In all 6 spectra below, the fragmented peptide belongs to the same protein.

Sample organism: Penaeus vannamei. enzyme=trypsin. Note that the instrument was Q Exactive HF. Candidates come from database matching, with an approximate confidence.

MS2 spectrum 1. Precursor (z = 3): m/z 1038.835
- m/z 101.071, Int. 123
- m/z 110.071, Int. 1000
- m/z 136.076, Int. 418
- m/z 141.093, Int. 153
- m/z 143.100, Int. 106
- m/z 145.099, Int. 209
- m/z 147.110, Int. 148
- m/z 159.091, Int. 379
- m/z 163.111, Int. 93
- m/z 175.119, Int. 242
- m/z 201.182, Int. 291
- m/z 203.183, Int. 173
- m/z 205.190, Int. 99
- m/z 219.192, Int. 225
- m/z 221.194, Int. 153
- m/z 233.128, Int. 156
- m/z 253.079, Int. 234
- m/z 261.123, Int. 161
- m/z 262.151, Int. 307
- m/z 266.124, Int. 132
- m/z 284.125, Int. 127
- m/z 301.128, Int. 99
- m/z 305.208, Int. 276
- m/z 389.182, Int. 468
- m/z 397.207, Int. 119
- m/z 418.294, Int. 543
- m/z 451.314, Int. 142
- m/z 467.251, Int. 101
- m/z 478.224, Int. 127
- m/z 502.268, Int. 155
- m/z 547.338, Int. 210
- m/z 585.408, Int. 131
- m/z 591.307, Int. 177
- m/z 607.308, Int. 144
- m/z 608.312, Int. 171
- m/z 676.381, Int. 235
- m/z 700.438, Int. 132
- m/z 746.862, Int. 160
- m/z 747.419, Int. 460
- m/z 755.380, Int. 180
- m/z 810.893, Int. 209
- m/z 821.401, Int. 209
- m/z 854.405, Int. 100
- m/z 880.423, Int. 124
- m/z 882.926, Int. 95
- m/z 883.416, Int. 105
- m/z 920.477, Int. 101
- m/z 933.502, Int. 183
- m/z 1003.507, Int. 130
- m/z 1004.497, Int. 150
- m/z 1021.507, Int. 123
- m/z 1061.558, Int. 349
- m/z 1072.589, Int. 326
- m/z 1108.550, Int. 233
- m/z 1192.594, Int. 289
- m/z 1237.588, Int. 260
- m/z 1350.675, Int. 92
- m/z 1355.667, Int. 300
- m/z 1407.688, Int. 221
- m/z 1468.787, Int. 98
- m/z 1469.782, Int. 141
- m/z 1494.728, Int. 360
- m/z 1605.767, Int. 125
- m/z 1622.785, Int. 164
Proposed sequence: [iTRAQ8plex]-LEEAWQMYHQSGIESTVTELSESR
Estimated confidence: almost certain
Assigned peaks: 101.071 = Imm-Q; 110.071 = Imm-H; 136.076 = Imm-Y; 159.091 = Imm-W; 175.119 = y_1; 262.151 = y_2; 266.124 = int. HQ; 301.128 = int. YH; 418.294 = b_1; 478.224 = y_4; 547.338 = b_2; 591.307 = y_5; 676.381 = b_3; 746.862 = b_9²⁺; 747.419 = b_4; 810.893 = b_10²⁺; 821.401 = y_7; 854.405 = b_11²⁺; 880.423 = y_16²⁺; 882.926 = b_12²⁺; 920.477 = y_8; 933.502 = b_5; 1003.507 = y_9-H2O; 1004.497 = y_9-NH3; 1021.507 = y_9; 1061.558 = b_6; 1108.550 = y_10; 1192.594 = b_7; 1237.588 = y_11; 1350.675 = y_12; 1355.667 = b_8; 1407.688 = y_13; 1494.728 = y_14; 1605.767 = y_15-NH3; 1622.785 = y_15

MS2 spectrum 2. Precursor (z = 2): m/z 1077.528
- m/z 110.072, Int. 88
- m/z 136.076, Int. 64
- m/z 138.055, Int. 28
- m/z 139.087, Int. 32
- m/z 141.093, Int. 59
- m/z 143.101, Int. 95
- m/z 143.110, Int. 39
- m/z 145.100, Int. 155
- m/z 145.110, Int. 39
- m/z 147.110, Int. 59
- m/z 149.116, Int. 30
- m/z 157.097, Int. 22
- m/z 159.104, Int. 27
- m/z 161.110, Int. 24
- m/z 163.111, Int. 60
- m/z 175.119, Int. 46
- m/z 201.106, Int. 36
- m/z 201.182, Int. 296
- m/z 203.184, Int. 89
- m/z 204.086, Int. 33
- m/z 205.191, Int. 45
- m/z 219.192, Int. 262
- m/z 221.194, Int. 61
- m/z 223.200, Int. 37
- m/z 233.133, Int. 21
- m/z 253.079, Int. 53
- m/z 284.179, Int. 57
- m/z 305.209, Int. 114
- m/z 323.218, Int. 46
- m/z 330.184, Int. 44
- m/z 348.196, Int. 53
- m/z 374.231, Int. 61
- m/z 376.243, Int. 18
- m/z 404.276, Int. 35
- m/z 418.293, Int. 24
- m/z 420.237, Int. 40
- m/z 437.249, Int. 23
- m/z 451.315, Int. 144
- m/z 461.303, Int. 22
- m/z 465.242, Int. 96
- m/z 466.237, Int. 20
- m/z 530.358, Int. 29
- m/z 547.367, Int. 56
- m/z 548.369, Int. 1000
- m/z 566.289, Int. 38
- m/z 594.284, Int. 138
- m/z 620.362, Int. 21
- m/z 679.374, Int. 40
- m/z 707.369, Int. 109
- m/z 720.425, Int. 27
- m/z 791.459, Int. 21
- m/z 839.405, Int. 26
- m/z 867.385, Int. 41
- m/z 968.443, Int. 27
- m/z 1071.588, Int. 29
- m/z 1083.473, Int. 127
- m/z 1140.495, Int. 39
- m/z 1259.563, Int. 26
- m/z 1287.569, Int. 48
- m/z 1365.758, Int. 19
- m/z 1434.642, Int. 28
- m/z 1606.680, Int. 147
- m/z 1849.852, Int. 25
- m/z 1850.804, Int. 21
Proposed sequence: [iTRAQ8plex]-C[Carbamidomethyl]ELC[Carbamidomethyl]TDGFFGDPK[iTRAQ8plex]
Estimated confidence: almost certain
Assigned peaks: 437.249 = a_1; 451.315 = y_1; 465.242 = b_1; 530.358 = y_2-H2O; 548.369 = y_2; 566.289 = a_2; 594.284 = b_2; 679.374 = a_3; 707.369 = b_3; 720.425 = y_4; 968.443 = b_5; 1071.588 = y_7; 1083.473 = b_6; 1140.495 = b_7; 1259.563 = a_8; 1287.569 = b_8; 1434.642 = b_9; 1606.680 = b_11

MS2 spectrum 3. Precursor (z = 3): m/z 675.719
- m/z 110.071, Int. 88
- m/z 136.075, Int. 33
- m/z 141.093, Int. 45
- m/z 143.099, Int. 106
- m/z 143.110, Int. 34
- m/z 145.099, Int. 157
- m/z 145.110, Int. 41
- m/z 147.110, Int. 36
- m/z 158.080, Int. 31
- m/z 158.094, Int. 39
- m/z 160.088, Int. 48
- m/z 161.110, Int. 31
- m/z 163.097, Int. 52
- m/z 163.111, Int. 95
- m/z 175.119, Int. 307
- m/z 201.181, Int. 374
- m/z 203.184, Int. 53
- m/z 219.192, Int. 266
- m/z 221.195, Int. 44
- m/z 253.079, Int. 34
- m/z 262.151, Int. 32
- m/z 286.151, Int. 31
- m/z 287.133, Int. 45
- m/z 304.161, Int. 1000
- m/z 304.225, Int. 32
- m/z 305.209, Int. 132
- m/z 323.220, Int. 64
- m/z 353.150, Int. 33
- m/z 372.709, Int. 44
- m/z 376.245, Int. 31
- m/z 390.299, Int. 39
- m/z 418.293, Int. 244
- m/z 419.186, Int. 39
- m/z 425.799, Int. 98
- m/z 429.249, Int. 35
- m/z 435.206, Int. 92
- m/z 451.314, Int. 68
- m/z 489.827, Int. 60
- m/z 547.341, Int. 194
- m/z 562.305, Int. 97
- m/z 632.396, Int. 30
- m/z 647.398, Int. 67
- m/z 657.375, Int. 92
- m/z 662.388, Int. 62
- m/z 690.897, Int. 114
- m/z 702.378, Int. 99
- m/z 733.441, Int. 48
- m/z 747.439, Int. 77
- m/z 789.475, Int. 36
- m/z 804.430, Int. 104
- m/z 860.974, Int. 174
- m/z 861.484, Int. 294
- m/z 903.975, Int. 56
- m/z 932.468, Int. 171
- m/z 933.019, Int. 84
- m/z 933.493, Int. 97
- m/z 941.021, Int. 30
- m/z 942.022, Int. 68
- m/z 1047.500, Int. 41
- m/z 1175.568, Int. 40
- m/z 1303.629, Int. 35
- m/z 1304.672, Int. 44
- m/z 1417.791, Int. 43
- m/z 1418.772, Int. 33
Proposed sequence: [iTRAQ8plex]-IK[iTRAQ8plex]QDTEGLIDER
Estimated confidence: almost certain
Assigned peaks: 158.094 = y_1-NH3; 175.119 = y_1; 286.151 = y_2-H2O; 287.133 = y_2-NH3; 304.161 = y_2; 390.299 = a_1; 418.293 = b_1; 419.186 = y_3; 425.799 = b_2²⁺; 489.827 = b_3²⁺; 547.341 = b_4²⁺; 662.388 = b_6²⁺; 690.897 = b_7²⁺; 702.378 = y_6; 747.439 = b_8²⁺; 804.430 = y_11²⁺; 861.484 = b_10²⁺; 932.468 = y_8; 1047.500 = y_9; 1175.568 = y_10

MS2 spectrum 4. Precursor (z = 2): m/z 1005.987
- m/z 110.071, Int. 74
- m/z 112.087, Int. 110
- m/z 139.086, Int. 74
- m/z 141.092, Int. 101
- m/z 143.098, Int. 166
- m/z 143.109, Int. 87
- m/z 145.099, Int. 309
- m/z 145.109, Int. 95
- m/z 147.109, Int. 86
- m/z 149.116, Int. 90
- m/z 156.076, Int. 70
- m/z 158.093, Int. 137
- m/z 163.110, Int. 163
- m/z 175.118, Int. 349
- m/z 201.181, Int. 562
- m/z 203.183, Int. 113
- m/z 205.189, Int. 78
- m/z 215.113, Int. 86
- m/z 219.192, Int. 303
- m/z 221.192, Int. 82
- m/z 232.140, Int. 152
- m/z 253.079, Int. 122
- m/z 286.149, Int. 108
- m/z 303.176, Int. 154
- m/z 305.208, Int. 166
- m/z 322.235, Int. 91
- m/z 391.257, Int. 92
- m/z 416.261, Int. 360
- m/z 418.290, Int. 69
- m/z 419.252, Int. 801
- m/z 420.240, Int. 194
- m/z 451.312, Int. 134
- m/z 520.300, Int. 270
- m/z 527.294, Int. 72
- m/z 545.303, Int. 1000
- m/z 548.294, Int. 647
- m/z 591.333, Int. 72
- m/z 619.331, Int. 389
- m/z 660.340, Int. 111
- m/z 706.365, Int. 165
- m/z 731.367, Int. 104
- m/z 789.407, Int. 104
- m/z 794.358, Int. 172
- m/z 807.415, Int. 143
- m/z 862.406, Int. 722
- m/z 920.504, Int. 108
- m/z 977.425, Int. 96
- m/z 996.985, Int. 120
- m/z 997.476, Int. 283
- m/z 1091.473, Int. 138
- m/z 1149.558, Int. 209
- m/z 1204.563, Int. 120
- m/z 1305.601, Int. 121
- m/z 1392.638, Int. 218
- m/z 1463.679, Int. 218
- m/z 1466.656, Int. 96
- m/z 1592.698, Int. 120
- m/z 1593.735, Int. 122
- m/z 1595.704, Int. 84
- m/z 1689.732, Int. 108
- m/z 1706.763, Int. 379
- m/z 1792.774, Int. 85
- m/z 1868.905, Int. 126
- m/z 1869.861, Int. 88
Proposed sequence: [iTRAQ8plex]-NEASTLNDMADELAGR
Estimated confidence: almost certain
Assigned peaks: 112.087 = Imm-R-NH3; 158.093 = y_1-NH3; 175.118 = y_1; 215.113 = y_2-NH3; 232.140 = y_2; 286.149 = y_3-NH3; 303.176 = y_3; 391.257 = a_1; 416.261 = y_4; 419.252 = b_1; 520.300 = a_2; 527.294 = y_5-H2O; 545.303 = y_5; 548.294 = b_2; 591.333 = a_3; 619.331 = b_3; 660.340 = y_6; 706.365 = b_4; 731.367 = y_7; 789.407 = b_5-H2O; 807.415 = b_5; 862.406 = y_8; 920.504 = b_6; 977.425 = y_9; 996.985 = precursor-H2O²⁺; 997.476 = precursor-NH3²⁺; 1091.473 = y_10; 1149.558 = b_8; 1204.563 = y_11; 1305.601 = y_12; 1392.638 = y_13; 1463.679 = y_14; 1466.656 = b_11; 1592.698 = y_15; 1595.704 = b_12

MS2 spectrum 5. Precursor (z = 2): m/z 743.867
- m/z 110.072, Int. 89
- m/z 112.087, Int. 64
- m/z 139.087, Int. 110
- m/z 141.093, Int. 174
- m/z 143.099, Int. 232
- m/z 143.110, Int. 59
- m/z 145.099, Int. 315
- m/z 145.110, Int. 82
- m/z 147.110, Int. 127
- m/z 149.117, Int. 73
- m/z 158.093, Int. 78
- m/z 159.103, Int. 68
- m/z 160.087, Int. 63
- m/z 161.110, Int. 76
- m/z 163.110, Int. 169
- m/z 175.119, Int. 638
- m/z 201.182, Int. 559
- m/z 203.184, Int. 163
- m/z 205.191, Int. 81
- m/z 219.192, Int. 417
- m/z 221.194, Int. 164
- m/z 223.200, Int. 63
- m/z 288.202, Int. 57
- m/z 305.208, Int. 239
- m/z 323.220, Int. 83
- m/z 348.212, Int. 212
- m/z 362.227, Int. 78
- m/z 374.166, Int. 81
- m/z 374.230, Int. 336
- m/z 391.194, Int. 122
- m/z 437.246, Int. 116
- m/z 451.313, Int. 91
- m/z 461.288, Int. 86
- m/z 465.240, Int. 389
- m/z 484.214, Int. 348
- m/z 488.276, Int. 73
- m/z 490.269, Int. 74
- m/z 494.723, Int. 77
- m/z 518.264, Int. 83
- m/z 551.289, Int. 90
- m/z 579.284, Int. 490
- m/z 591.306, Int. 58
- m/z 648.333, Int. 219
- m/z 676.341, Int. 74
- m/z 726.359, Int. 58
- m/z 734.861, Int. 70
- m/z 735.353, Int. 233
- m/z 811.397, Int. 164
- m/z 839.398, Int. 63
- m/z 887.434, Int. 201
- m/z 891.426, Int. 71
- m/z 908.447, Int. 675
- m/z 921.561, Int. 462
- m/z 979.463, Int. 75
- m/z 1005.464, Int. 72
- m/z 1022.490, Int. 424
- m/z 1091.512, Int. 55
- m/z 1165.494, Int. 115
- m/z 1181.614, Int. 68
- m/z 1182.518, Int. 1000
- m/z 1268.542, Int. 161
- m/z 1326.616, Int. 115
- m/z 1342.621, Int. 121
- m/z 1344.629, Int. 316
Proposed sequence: [iTRAQ8plex]-C[Carbamidomethyl]NPYGTVSER
Estimated confidence: almost certain
Assigned peaks: 112.087 = Imm-R-NH3; 158.093 = y_1-NH3; 175.119 = y_1; 374.166 = y_3-NH3; 391.194 = y_3; 437.246 = a_1; 465.240 = b_1; 490.269 = y_4; 518.264 = int. PYGTV; 551.289 = a_2; 579.284 = b_2; 591.306 = y_5; 648.333 = y_6; 676.341 = b_3; 734.861 = precursor-H2O²⁺; 735.353 = precursor-NH3²⁺; 811.397 = y_7; 839.398 = b_4; 891.426 = y_8-NH3; 908.447 = y_8; 979.463 = b_6-H2O; 1005.464 = y_9-NH3; 1022.490 = y_9

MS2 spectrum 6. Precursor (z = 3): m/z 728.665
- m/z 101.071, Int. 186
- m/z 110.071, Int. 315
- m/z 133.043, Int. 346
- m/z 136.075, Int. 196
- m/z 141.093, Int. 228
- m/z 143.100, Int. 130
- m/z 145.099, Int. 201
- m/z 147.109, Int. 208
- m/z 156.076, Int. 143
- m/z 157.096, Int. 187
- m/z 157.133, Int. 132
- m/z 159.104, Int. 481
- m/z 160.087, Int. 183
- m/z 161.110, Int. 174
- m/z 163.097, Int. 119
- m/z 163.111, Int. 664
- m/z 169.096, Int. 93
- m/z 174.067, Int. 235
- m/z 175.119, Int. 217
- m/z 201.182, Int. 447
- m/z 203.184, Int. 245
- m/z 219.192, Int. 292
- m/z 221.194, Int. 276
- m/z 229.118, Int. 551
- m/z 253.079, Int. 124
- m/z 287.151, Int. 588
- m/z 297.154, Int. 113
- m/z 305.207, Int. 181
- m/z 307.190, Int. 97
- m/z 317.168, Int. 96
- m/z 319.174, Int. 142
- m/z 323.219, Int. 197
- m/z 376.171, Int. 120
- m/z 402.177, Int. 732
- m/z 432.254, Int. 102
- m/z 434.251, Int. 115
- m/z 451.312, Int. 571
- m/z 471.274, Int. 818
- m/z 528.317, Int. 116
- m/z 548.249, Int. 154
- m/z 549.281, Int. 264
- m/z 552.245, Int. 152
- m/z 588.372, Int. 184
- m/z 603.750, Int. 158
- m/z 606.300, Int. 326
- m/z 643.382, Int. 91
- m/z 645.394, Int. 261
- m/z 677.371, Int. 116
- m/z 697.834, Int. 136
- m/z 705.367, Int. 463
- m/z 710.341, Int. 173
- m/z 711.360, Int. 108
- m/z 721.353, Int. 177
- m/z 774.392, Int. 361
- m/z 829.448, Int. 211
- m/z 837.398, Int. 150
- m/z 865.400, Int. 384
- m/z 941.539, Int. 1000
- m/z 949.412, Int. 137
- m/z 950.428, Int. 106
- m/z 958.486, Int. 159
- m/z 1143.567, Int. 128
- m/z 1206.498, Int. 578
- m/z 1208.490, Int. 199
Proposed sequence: [iTRAQ8plex]-EDGVC[Carbamidomethyl]IPC[Carbamidomethyl]NC[Carbamidomethyl]NEIGSR
Estimated confidence: almost certain
Assigned peaks: 133.043 = Imm-C(cam); 160.087 = y_3²⁺; 175.119 = y_1; 319.174 = y_3; 432.254 = y_4; 434.251 = b_1; 549.281 = b_2; 603.750 = y_10²⁺; 606.300 = b_3; 677.371 = a_4; 705.367 = b_4; 865.400 = b_5; 949.412 = y_8; 1206.498 = y_10

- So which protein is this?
  Laminin subunit gamma-1 (C7M84_012048, A0A3R7NXU5).

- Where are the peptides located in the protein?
  EDGVCIPCNCNEIGSR (86-101), CELCTDGFFGDPK (502-514), CNPYGTVSER (583-592), IKQDTEGLIDER (968-979), NEASTLNDMADELAGR (1124-1139), LEEAWQMYHQSGIESTVTELSESR (1214-1237).

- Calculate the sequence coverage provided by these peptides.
  Coverage 7% (91/1280 residues).